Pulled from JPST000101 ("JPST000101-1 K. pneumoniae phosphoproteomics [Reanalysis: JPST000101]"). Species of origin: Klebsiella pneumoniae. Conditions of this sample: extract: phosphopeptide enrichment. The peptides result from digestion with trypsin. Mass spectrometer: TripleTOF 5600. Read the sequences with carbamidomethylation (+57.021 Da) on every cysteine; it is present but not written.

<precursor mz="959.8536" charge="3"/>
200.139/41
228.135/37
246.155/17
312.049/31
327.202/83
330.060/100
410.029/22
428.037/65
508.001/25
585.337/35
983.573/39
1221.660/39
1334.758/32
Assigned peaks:
200.139 a2
228.135 b2
246.155 y2
327.202 b3
983.573 y10
1221.660 y12
1334.758 y13
Call: NLVLDIDYNDAVVVIHTSPGAAQLIAR 60%
Observed mass: 2876.539 Da